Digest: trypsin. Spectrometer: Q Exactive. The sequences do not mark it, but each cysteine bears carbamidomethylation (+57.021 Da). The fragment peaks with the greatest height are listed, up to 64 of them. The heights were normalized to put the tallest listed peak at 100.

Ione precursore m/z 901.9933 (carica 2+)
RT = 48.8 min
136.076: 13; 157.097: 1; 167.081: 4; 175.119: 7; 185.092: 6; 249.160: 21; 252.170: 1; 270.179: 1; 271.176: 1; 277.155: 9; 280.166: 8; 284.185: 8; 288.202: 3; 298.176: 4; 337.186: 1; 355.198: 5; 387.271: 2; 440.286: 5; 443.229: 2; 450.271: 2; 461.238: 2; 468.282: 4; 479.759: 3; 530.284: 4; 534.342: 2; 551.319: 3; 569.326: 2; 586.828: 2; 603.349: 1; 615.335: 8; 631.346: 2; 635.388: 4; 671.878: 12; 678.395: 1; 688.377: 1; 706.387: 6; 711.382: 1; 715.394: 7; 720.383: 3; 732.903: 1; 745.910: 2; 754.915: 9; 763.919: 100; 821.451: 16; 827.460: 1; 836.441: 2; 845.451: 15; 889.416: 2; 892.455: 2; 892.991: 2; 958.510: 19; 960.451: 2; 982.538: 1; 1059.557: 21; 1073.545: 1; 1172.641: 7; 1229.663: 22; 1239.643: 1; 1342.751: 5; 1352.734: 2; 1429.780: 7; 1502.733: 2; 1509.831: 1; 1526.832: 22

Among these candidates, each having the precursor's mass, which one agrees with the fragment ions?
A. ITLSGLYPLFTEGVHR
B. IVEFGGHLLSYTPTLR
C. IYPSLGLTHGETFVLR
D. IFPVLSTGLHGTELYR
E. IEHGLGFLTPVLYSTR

IYPSLGLTHGETFVLR, choice C.

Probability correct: 99%
Peak identities:
imm(Y) 136.076
internal-PS-CO 157.097
internal-PS-H2O 167.081
y1 175.119
internal-PS 185.092
a2 249.160
y2-NH3 271.176
b2 277.155
internal-PSL-H2O 280.166
y2 288.202
internal-PSL 298.176
internal-PSLG 355.198
y3 387.271
b4-H2O 443.229
b4 461.238
internal-PSLGL 468.282
y8(2+) 479.759
y9(2+) 530.284
y4 534.342
internal-PSLGLT 569.326
y10(2+) 586.828
a6 603.349
y11(2+) 615.335
b6 631.346
y5 635.388
y12(2+) 671.878
y13-H2O(2+) 706.387
y13(2+) 715.394
y14-H2O(2+) 754.915
y14(2+) 763.919
y7 821.451
b8-H2O 827.460
y15-H2O(2+) 836.441
y15(2+) 845.451
parent-H2O(2+) 892.991
y8 958.510
b9 982.538
y9 1059.557
y10 1172.641
y11 1229.663
y12 1342.751
y13 1429.780
y14 1526.832